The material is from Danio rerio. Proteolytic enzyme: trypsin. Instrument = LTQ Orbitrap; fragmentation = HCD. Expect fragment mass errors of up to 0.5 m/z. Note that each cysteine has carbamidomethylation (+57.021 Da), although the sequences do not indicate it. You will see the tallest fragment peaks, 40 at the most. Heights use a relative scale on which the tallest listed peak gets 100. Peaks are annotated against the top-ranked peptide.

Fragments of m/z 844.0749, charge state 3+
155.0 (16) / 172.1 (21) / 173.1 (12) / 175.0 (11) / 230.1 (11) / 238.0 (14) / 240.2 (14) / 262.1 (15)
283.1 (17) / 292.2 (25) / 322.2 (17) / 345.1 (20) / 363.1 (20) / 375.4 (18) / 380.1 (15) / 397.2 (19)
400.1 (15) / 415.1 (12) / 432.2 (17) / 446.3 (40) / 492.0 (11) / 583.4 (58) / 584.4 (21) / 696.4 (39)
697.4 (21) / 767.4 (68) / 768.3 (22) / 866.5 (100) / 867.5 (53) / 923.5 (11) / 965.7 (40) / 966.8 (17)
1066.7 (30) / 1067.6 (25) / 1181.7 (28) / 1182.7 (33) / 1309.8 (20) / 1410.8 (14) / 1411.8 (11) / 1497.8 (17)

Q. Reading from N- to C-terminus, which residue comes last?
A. It is arginine (R).

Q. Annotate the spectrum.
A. 175.0 = y1; 262.1 = y2; 375.4 = y3; 446.3 = y4; 583.4 = y5; 292.2 = y5(2+); 696.4 = y6; 767.4 = y7; 866.5 = y8; 965.7 = y9; 1066.7 = y10; 1181.7 = y11; 1309.8 = y12; 1410.8 = y13; 1497.8 = y14; 923.5 = y18(2+); 155.0 = b1; 283.1 = b2; 397.2 = b3; 380.1 = b3-NH3; 584.4 = y5 M+1; 697.4 = y6 M+1; 768.3 = y7 M+1; 867.5 = y8 M+1; 966.8 = y9 M+1; 1411.8 = y13 M+1

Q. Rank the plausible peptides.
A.
1. [+26.0157]-QQNCQGGFSSTQDTVVALHALSR (90%)

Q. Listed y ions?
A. y1, y2, y3, y4, y5, y6, y7, y8, y9, y10, y11, y12, y13, y14 and y18.

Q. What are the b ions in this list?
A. b1, b2 and b3.

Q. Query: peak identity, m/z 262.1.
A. mz=262.1; ion=y2; description=the last 2 residues (SR), charge 1+